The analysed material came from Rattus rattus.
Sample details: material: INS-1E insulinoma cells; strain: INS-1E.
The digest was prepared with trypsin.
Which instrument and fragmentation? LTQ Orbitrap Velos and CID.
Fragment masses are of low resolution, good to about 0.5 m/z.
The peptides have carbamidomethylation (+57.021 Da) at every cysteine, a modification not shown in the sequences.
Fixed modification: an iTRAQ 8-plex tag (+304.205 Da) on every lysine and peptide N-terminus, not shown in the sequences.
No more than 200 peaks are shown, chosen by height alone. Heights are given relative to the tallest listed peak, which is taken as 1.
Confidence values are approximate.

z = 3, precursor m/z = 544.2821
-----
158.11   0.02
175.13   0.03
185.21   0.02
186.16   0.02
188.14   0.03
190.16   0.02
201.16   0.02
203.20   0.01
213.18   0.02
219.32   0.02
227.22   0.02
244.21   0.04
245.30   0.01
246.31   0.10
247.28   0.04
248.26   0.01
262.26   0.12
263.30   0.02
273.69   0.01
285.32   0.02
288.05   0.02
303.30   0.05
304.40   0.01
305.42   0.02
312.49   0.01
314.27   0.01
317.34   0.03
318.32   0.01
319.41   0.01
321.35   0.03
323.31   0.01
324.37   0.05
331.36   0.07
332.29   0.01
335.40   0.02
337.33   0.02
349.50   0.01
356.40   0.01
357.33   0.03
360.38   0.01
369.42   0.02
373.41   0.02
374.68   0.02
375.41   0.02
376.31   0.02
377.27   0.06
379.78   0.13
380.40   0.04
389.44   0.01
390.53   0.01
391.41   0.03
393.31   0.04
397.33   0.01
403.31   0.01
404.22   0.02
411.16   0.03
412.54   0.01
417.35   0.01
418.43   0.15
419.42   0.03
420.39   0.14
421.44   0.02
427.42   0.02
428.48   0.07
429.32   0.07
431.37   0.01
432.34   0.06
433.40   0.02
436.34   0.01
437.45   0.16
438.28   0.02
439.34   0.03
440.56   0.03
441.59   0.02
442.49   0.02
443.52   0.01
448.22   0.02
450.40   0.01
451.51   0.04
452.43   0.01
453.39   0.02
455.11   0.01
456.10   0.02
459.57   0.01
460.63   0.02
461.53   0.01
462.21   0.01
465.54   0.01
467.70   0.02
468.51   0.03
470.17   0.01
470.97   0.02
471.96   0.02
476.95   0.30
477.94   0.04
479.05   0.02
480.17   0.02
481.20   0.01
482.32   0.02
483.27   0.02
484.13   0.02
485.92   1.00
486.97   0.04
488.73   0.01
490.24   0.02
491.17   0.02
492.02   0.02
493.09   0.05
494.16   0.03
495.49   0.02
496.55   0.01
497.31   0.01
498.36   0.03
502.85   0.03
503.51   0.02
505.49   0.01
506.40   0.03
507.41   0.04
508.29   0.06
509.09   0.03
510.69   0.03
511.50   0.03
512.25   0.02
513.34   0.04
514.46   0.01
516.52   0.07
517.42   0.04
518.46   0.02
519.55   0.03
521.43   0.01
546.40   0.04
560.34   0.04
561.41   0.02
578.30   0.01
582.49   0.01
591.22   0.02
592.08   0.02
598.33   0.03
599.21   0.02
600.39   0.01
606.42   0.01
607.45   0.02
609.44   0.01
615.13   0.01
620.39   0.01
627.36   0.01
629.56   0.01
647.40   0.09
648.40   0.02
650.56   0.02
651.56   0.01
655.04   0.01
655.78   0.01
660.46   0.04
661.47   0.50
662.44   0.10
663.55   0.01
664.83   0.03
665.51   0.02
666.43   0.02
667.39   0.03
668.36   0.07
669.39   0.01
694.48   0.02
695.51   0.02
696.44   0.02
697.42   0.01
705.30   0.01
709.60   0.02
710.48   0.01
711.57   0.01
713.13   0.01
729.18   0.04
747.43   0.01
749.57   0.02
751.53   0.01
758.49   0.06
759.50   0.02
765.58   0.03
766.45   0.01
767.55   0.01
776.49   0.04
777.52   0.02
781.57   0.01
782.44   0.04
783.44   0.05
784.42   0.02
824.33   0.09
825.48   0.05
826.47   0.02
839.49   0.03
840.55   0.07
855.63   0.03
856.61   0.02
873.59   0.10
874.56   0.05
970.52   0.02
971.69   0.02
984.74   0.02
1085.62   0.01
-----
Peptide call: IQDPPESQEQR
ID confidence: 99%
Alternative assignments: none close
Monoisotopic mass: 1629.8265 Da | Precursor mass error: -1.3 ppm | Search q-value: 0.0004 | Neutral mass: 1629.824 Da | Order taken from the database: none
Annotated peaks: 175.13 is y1 | 303.30 is y2 | 379.78 is y6-H2O^2 or b4^2 | 418.43 is b1 | 432.34 is y3 | 433.40 is y3 M+1 | 437.45 is y7^2 | 476.95 is y8-H2O^2 | 485.92 is y8^2 | 546.40 is b2 | 560.34 is y4 | 647.40 is y5 | 648.40 is y5 M+1 | 661.47 is b3 | 662.44 is b3 M+1 | 758.49 is b4 | 759.50 is b4 M+1 | 776.49 is y6 | 777.52 is y6 M+1 | 855.63 is b5 | 856.61 is b5 M+1 | 873.59 is y7 | 874.56 is y7 M+1 | 970.52 is y8